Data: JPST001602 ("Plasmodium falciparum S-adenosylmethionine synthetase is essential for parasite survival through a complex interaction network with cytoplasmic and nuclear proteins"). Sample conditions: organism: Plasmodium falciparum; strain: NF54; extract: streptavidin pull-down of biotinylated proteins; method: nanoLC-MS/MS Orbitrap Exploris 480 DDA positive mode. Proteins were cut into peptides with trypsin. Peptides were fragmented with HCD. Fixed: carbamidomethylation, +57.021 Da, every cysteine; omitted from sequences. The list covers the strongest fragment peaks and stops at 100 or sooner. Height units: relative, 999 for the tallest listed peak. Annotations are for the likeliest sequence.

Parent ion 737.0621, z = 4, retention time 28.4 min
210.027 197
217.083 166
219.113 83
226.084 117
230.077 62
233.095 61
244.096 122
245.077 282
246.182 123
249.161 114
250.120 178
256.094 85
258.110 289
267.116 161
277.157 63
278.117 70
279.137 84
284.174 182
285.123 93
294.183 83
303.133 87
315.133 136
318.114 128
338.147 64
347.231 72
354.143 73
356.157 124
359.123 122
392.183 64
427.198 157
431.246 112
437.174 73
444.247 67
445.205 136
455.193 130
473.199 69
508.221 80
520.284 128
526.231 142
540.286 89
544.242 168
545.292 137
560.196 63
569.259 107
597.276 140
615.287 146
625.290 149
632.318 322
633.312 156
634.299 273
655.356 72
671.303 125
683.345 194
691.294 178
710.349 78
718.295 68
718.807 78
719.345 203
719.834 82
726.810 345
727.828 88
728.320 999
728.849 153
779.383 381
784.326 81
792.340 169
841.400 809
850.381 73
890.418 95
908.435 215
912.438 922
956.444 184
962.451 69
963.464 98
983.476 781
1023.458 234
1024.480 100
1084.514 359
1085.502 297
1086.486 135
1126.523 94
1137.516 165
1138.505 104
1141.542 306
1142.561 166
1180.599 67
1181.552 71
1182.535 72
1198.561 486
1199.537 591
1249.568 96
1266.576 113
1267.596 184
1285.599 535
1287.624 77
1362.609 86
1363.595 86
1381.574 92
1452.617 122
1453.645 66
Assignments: y2 = 284.174, int(MAD) = 318.114, int(DEN) = 359.123, int(YDL) = 392.183, y3 = 431.246, int(YGTD) = 437.174, b4 = 520.284, y4 = 545.292, y9^2 = 569.259, y5-NH3 = 615.287, y5 = 632.318, a5 = 655.356, b5 = 683.345, y11^2 = 691.294, y12-NH3^2 = 718.295, y12^2 = 726.810, y6 = 779.383, y13^2 = 792.340, b7 = 841.400, y7-H2O = 890.418, y7 = 908.435, b8 = 956.444, y8 = 1023.458, b9 = 1085.502, y9 = 1137.516, b10 = 1199.537, b11 = 1362.609, y11-H2O = 1363.595, y11 = 1381.574, y12 = 1452.617
Leading candidate: KYDLYGTDENYMADENDEFSNFHK (0.99)
Chemical formula: C129H177N31O47S
Precursor mass error: +2.0 ppm
Cleavages seen: 17 of 23
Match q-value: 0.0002
Observed mass: 2944.219 Da
Residues whose order the peaks leave open: K1-L4, G6-T7, D14-E15, H23-K24